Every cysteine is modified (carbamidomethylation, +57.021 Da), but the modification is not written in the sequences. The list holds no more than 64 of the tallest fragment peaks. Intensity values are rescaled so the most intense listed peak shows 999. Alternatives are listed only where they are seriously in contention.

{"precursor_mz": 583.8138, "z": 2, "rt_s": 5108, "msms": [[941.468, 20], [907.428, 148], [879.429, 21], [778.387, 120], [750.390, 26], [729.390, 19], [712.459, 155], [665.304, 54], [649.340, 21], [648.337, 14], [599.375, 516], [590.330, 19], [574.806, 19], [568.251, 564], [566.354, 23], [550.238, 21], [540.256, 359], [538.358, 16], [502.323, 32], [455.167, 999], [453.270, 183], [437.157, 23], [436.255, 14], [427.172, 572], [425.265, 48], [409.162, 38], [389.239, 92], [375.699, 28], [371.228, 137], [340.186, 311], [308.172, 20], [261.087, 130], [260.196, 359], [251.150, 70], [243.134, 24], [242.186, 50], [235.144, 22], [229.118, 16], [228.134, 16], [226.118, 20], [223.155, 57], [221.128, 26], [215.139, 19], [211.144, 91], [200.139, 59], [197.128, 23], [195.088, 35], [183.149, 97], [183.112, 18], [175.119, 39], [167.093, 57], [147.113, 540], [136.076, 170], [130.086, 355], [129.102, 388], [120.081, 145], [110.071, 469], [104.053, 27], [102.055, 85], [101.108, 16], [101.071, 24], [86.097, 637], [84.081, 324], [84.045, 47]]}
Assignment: EIPAEHMVLK (prob. 85%); else another sequence or form (prob. 15%)
Modified residues: none | Chemical formula: C52H87N13O15S | Error: -3.0 ppm | Explained intensity: 43% | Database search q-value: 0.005
Peak identities: y1 +K 147.11, y2 +L 260.20, b2 +EI 243.13, b3 +P 340.19, b8 907.43, y1-H2O 129.10, y1-NH3 130.09, y2-H2O 242.19, a1 102.06, a2 215.14, precursor-H2O++ 574.81, PAEHMV internal 665.30, immonium E-H2O 84.05, immonium K-NH3 84.08, immonium L/I 86.10, immonium K 101.11, immonium M 104.05, immonium H 110.07

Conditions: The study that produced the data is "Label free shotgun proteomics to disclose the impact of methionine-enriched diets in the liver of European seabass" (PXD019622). The sample derives from Dicentrarchus labrax. Experimental condition: material: liver; time: 85 days of feeding. Peptides were produced with trypsin as the protease. The peptides were measured on Q Exactive.